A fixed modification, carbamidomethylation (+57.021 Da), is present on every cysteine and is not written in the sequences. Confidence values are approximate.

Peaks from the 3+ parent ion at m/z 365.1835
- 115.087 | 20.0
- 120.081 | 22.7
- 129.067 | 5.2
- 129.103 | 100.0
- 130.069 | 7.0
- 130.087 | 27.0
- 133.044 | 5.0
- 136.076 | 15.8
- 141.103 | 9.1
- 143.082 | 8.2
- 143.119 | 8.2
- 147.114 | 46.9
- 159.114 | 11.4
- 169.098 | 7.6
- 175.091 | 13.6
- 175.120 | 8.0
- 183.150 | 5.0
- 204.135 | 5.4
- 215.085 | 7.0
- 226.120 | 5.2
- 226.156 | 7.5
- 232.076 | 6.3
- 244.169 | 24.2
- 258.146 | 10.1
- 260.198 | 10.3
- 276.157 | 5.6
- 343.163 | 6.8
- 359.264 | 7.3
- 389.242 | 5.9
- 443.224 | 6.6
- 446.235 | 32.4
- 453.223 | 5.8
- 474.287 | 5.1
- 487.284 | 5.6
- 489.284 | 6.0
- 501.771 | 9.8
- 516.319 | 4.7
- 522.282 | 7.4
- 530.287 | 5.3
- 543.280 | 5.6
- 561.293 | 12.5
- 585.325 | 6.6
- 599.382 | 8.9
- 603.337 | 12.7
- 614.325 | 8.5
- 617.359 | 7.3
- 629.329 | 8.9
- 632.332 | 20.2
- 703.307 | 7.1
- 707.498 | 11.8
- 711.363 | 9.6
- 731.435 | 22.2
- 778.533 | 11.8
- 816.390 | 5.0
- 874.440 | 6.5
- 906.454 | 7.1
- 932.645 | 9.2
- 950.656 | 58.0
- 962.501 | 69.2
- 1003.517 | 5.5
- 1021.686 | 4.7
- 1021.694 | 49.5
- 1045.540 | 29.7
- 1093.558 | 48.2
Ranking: {"MACKEDVLK": "firm"}
Calculated mass: 1092.5308 Da
Share of listed intensity explained: 38%
Cleavages seen: 8 of 8
Protein: Golgi apparatus protein 1 (GLG1, Q92896)
Protein positions: 757-765
Observed mass: 1092.529 Da
Residues the ladder does not order: none
Identified fragments:
129.10: y1-H2O
130.09: y1-NH3
133.04: C(cam) immonium
147.11: y1
175.09: a2
260.20: y2
359.26: y3
446.24: y7++
474.29: y4
585.33: y5-H2O
603.34: y5
731.44: y6
874.44: y7-NH3
962.50: y8

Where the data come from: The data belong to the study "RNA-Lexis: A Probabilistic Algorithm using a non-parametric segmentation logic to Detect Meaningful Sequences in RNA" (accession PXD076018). In terms of species, the sample is from Homo sapiens. Proteolysis was carried out with trypsin. The mass spectrometer was Orbitrap Exploris 480. These are deconvoluted peaks, so an ion of higher charge, the precursor included, can appear at its 1+ m/z.